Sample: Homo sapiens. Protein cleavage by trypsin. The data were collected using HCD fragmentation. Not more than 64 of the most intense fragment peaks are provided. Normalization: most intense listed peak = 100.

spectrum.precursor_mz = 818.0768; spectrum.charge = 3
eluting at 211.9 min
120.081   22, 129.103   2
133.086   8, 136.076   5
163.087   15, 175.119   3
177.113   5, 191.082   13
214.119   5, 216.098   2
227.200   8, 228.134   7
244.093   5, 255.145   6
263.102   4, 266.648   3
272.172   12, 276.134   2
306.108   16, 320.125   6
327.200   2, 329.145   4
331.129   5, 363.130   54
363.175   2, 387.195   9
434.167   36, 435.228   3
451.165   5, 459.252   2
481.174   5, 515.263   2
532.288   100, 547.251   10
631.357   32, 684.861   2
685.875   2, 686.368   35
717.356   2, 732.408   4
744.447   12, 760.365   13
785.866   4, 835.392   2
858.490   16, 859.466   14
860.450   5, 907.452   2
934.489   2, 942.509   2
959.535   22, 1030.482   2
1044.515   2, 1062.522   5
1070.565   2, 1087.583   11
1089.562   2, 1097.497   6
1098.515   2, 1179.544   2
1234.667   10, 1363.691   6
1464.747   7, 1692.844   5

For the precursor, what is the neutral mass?
2451.209 Da, the result of (m/z minus 1.00728) times 3.

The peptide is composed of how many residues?
21 residues.

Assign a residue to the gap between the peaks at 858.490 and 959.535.
Gap: 101.045 | Match: threonine (T) | Residue mass: 101.048

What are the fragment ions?
532.288  y4
363.130  b3
434.167  b4
631.357  y5
120.081  immonium F
959.535  y8
306.108  b2
858.490  y7
163.087  a1
191.082  b1
760.365  b7
272.172  y2
744.447  y6
1087.583  y9
547.251  b5
1234.667  y10
1464.747  y12
228.134  int(LN)
1363.691  y11
255.145  y2-NH3
244.093  int(DGA)
136.076  immonium Y
214.119  int(NV)
1692.844  y14
329.145  int(NVD)
435.228  y3
175.119  y1
266.648  y4++
515.263  y4-NH3
1070.565  y9-NH3
942.509  y8-NH3
216.098  int(TN)
276.134  int(FQ)
327.200  int(LNV)

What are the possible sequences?
(carb)-FDGALNVDLTEFQTNLVPYPR
Confidence in the match: secure, 99%

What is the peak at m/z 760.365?
m/z 760.365 represents b7, namely the first 7 residues (FDGALNV), charge 1+.

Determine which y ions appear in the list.
y1, y2, y3, y4, y5, y6, y7, y8, y9, y10, y11, y12 and y14.

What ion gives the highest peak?
m/z 532.288 = y4; the last 4 residues (PYPR), charge 1+.